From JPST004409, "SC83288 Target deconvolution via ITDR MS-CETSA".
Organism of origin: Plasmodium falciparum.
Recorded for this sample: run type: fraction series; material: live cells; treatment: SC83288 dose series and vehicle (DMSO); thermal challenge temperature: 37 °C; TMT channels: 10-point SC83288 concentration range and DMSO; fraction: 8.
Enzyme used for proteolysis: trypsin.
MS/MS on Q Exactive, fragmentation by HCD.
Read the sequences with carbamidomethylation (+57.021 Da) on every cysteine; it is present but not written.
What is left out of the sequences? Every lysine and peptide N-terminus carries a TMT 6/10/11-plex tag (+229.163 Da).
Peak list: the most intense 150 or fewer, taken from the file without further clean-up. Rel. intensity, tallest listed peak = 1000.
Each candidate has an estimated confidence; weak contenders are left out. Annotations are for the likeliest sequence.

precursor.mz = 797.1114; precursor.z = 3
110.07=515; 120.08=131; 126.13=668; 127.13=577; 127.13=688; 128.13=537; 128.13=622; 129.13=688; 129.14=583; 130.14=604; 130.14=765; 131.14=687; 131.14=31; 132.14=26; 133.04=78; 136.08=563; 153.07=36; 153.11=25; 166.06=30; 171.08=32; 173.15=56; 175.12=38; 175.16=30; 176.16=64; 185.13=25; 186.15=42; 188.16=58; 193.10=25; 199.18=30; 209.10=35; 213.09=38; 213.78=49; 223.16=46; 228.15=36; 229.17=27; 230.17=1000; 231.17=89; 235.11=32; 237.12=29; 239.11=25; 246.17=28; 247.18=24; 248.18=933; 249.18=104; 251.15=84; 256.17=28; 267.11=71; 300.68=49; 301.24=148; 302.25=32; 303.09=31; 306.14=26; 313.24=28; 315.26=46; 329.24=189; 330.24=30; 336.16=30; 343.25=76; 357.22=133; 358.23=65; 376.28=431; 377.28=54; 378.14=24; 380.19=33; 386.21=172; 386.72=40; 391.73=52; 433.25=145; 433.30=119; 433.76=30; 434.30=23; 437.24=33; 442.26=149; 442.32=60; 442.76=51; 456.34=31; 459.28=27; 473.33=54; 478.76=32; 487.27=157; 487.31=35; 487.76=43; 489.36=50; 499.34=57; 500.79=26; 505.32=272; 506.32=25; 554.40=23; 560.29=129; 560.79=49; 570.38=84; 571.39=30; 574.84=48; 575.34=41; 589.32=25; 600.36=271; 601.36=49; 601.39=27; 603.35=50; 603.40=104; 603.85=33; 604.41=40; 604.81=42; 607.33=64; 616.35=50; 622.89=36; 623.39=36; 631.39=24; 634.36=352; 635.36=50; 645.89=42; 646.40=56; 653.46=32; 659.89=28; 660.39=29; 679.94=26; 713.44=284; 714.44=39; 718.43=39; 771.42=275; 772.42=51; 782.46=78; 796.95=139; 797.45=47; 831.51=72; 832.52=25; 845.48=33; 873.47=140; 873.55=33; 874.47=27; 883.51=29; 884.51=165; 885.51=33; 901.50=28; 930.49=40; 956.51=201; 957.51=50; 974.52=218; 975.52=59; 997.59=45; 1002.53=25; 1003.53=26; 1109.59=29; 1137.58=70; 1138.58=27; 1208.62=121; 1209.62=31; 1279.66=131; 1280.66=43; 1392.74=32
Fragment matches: 110.07: immonium H, 126.13: reporter, 127.13: reporter, 127.13: reporter, 128.13: reporter, 128.13: reporter, 129.13: reporter, 129.14: reporter, 130.14: reporter, 130.14: reporter, 131.14: reporter, 131.14: reporter, 132.14: reporter iso1, 133.04: immonium C(cam), 136.08: immonium Y, 185.13: internal AL, 223.16: internal LH-CO, 230.17: cleaved tag, 231.17: cleaved tag iso1, 235.11: internal YA, 239.11: internal HE-CO, 251.15: internal LH, 256.17: internal AAL, 267.11: internal HE, 306.14: internal YAA, 336.16: internal TYA, 376.28: y1, 377.28: y1 iso1, 380.19: internal LHE, 386.21: y4 2+, 386.72: y4 2+ iso1, 459.28: a2, 487.27: b2, 487.31: y2-H2O, 505.32: y2, 506.32: y2 iso1, 600.36: b3, 601.36: b3 iso1, 616.35: y3-H2O, 634.36: y3, 635.36: y3 iso1, 713.44: b4, 714.44: b4 iso1, 771.42: y4, 772.42: y4 iso1, 845.48: a5, 873.47: b5, 874.47: b5 iso1, 884.51: y5, 885.51: y5 iso1, 956.51: b6-H2O, 957.51: b6-H2O iso1, 974.52: b6, 975.52: b6 iso1, 997.59: y6, 1109.59: a7, 1137.58: b7, 1138.58: b7 iso1, 1208.62: b8, 1209.62: b8 iso1, 1279.66: b9, 1280.66: b9 iso1, 1392.74: b10
Putative peptide: QELLCTYAALILHEEK (confident, 99%)
Molecular formula: C102[13C]8H179N23[15N]2O31S | Calculated monoisotopic mass: 2388.3129 Da | Precursor error: -0.2 ppm | Share of listed intensity explained: 71% | Bond coverage: 14 of 15 | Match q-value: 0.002 | Protein match: 60S acidic ribosomal protein P1, putative (PF3D7_1103100, Q8IIX0) | Species: Plasmodium falciparum | Residues the ladder does not order: Q1-E2